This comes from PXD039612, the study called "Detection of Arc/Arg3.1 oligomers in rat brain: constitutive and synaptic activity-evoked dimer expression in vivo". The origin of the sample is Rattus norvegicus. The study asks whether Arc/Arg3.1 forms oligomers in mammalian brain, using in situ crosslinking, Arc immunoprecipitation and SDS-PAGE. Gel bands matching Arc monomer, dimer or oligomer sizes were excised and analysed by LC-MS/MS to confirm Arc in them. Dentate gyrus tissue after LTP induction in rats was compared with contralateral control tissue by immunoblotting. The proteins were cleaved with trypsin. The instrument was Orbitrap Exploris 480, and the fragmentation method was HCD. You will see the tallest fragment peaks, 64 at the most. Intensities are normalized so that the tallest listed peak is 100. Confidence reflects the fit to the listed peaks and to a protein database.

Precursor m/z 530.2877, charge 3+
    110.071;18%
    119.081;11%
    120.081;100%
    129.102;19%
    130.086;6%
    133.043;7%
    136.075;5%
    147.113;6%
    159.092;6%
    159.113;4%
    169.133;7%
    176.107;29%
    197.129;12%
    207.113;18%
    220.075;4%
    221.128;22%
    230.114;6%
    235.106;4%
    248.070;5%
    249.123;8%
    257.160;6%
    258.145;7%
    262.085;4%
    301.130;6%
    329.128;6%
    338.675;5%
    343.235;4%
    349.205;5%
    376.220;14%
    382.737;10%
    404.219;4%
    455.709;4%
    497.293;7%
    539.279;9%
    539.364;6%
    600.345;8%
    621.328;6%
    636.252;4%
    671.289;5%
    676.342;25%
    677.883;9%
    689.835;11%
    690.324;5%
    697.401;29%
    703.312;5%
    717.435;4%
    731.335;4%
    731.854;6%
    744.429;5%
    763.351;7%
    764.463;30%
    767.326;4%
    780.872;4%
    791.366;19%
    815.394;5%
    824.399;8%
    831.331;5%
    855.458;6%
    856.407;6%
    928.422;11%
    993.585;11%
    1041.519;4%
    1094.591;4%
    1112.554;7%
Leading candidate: SFLM[+15.9949]TPAKPPVTQR [90%]
Calculated monoisotopic mass: 1587.8443 Da
Mass error: -1.9 ppm
Share of listed intensity explained: 31%
Backbone bonds with an ion: 6 of 13
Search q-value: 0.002
Measured neutral mass: 1587.841 Da
Order taken from the database: S1-F2, M4-T5, P6-K8, P10-V11, T12-R14
Annotation:
    110.071;18% unassigned
    119.081;11% unassigned
    120.081;100% Imm-F
    129.102;19% unassigned
    130.086;6% unassigned
    133.043;7% unassigned
    136.075;5% unassigned
    147.113;6% unassigned
    159.092;6% unassigned
    159.113;4% unassigned
    169.133;7% unassigned
    176.107;29% unassigned
    197.129;12% unassigned
    207.113;18% a2
    220.075;4% unassigned
    221.128;22% unassigned
    230.114;6% unassigned
    235.106;4% b2
    248.070;5% unassigned
    249.123;8% unassigned
    257.160;6% unassigned
    258.145;7% unassigned
    262.085;4% unassigned
    301.130;6% unassigned
    329.128;6% unassigned
    338.675;5% unassigned
    343.235;4% unassigned
    349.205;5% y6(2+)
    376.220;14% unassigned
    382.737;10% unassigned
    404.219;4% y3
    455.709;4% unassigned
    497.293;7% y9(2+)
    539.279;9% unassigned
    539.364;6% unassigned
    600.345;8% y5
    621.328;6% y11(2+)
    636.252;4% unassigned
    671.289;5% unassigned
    676.342;25% unassigned
    677.883;9% y12(2+)
    689.835;11% unassigned
    690.324;5% unassigned
    697.401;29% y6
    703.312;5% unassigned
    717.435;4% unassigned
    731.335;4% unassigned
    731.854;6% unassigned
    744.429;5% unassigned
    763.351;7% unassigned
    764.463;30% unassigned
    767.326;4% unassigned
    780.872;4% unassigned
    791.366;19% unassigned
    815.394;5% unassigned
    824.399;8% unassigned
    831.331;5% unassigned
    855.458;6% unassigned
    856.407;6% unassigned
    928.422;11% unassigned
    993.585;11% y9
    1041.519;4% unassigned
    1094.591;4% unassigned
    1112.554;7% unassigned